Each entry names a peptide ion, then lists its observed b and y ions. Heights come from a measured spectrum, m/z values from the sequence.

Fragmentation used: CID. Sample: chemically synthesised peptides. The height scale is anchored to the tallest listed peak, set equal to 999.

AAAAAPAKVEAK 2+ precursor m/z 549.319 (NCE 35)
214.12 100 b3
218.15 130 y2
285.16 170 b4
347.19 10 y3
356.19 120 b5
371.73 100 y7++
407.25 60 y8++
442.76 110 y9++
446.26 40 y4
453.25 20 b6
476.27 40 b11++
478.28 440 y10++
513.80 80 y11++
524.28 10 b7
574.36 10 y5
645.39 30 y6
742.45 999 y7
751.45 40 b9
813.48 230 y8
880.49 330 b10
884.52 90 y9
951.53 60 b11
955.56 40 y10

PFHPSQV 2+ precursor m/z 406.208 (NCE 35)
118.09 48 y1
245.13 12 b2
246.14 132 y2
283.64 72 b5++
284.15 12 y5++
333.18 60 y3
347.67 999 b6++
357.68 48 y6++
382.19 782 b3
430.23 795 y4
479.24 36 b4
566.27 217 b5
567.29 84 y5
694.33 409 b6
714.36 36 y6

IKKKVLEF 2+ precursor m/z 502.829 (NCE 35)
166.09 80 y1
242.19 220 b2
295.13 30 y2
355.77 80 b6++
370.28 60 b3
382.24 10 y6++
408.21 50 y3
420.29 909 b7++
446.29 410 y7++
597.44 90 b5
635.38 210 y5
710.53 220 b6
763.47 999 y6
839.57 140 b7
891.57 30 y7

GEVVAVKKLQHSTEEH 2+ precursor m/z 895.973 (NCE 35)
285.12 20 y2
286.14 20 b3
385.21 40 b4
414.16 30 y3
456.25 110 b5
490.73 10 y8++
515.21 80 y4
526.83 30 b10++
555.31 170 b6
595.36 70 b11++
602.24 150 y5
618.82 30 y10++
638.87 10 b12++
668.35 60 y11++
689.40 30 b13++
703.87 70 y12++
739.30 230 y6
753.41 210 y13++
802.94 150 y14++
811.50 170 b8
818.44 999 b15++
867.36 70 y7
924.59 150 b9
980.44 340 y8
1052.65 160 b10
1108.54 280 y9
1189.71 300 b11
1236.63 260 y10
1276.74 50 b12
1335.70 100 y11
1377.78 70 b13
1406.74 70 y12
1506.83 130 b14
1635.87 220 b15

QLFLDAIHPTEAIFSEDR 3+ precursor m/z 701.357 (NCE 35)
242.15 40 b2
290.15 50 y2
327.15 40 y5++
389.22 30 b3
419.19 50 y3
469.76 20 b8++
483.73 20 y8++
502.30 20 b4
506.22 170 y4
518.28 10 b9++
534.25 10 y9++
582.78 340 y10++
617.33 40 b5
633.33 20 b11++
651.31 230 y11++
653.29 410 y5
668.85 40 b12++
688.37 50 b6
707.85 30 y12++
725.39 20 b13++
743.37 659 y13++
766.37 100 y6
798.92 10 b14++
801.45 849 b7
837.41 60 y7
842.44 20 b15++
857.43 460 y15++
906.96 10 b16++
930.96 999 y16++
938.51 50 b8
964.48 20 b17++
966.45 40 y8
987.50 30 y17++
1067.50 20 y9
1164.55 190 y10
1301.61 10 y11

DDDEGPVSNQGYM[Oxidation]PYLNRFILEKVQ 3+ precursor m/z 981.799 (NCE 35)
346.09 32 b3
374.24 32 y3
475.13 32 b4
503.28 16 y4
516.81 16 y8++
532.15 32 b5
573.84 48 y9++
616.37 48 y5
629.20 16 b6
630.38 63 y10++
711.91 32 y11++
728.27 95 b7
729.45 48 y6
760.44 238 y12++
815.31 79 b8
833.95 206 y13++
876.52 95 y7
915.48 159 y14++
929.35 48 b9
944.00 365 y15++
1008.02 143 y16++
1032.62 32 y8
1057.41 48 b10
1065.05 349 y17++
1107.97 32 b19++
1108.56 999 y18++
1114.43 48 b11
1146.66 48 y9
1158.10 48 y19++
1164.52 48 b20++
1206.62 460 y20++
1221.06 48 b21++
1235.13 555 y21++
1259.75 63 y10
1277.49 32 b12
1285.58 48 b22++
1299.65 79 y22++
1349.63 48 b23++
1357.17 16 y23++
1399.16 79 b24++
1424.53 63 b13
1519.86 16 y12

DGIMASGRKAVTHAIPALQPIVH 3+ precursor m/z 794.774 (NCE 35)
255.15 20 y2
286.14 10 b3
437.76 20 y8++
465.28 80 y4
598.35 20 y11++
632.27 10 b7
648.87 20 y12++
662.84 90 b13++
698.41 200 y13++
706.42 20 y6
733.93 20 y14++
754.90 999 b15++
777.46 30 y7
838.95 40 b17++
874.51 549 y8
895.49 70 b18++
904.54 20 y17++
948.05 20 y18++
959.52 350 b19++
983.57 20 y19++
987.50 80 b10
1049.09 20 y20++
1058.64 50 y10
1064.59 180 b21++
1086.57 30 b11
1105.63 20 y21++
1114.12 360 b22++
1187.62 10 b12
1508.80 20 b15

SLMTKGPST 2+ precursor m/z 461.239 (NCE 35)
201.12 330 b2
332.16 80 b3
361.17 320 y4
401.71 40 b8++
417.72 20 y8++
433.21 60 b4
489.27 70 y5
561.31 50 b5
590.31 350 y6
721.35 999 y7
802.41 60 b8

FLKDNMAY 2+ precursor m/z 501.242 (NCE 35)
182.08 460 y1
253.12 150 y2
261.16 130 b2
375.19 60 b6++
384.16 40 y3
389.25 40 b3
410.70 360 b7++
427.71 20 y7++
613.23 20 y5
618.32 20 b5
741.32 440 y6
749.37 280 b6
820.40 999 b7
854.41 20 y7

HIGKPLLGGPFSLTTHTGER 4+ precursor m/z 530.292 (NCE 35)
175.12 118 y1
178.44 59 b5+++
200.43 20 y5+++
216.14 20 b6+++
234.12 20 y6+++
251.15 255 b2
253.83 78 b7+++
267.16 39 b5++
267.80 39 y7+++
300.15 118 y5++
304.16 118 y2
308.17 20 b3
323.71 196 b6++
334.51 39 y9+++
350.67 59 y6++
361.18 137 y3
373.22 39 b11+++
380.25 313 b7++
383.53 78 y10+++
401.20 157 y7++
402.23 98 b12+++
408.76 98 b8++
415.88 215 y11+++
434.89 39 y12+++
436.27 78 b4
437.27 215 b9++
439.93 59 b13+++
453.89 59 y13+++
457.74 78 y8++
462.23 392 y4
473.61 196 b14+++
485.80 333 b10++
491.59 78 y14+++
501.25 294 y9++
507.29 98 b15+++
552.98 118 b16+++
559.33 118 b11++
561.63 313 y16+++
574.79 59 y10++
586.66 137 b17+++
599.29 255 y5
602.85 294 b12++
604.33 39 y17+++
605.67 78 b18+++
623.31 783 y11++
646.40 176 b6
648.68 98 b19+++
651.83 215 y12++
659.39 78 b13++
661.03 372 y19+++
680.34 999 y13++
700.34 313 y6
709.91 215 b14++
736.88 431 y14++
759.49 59 b7
760.44 98 b15++
793.42 78 y15++
801.38 176 y7
816.51 39 b8
841.95 255 y16++
873.53 59 b9
914.47 59 y8
1001.50 39 y9

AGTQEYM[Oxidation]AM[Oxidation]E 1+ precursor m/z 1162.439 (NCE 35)
513.17 405 y4
650.28 135 b6
676.23 702 y5
797.31 472 b7
805.27 135 y6
868.35 486 b8
933.33 797 y7
1015.39 999 b9
1034.38 203 y8
1091.40 67 y9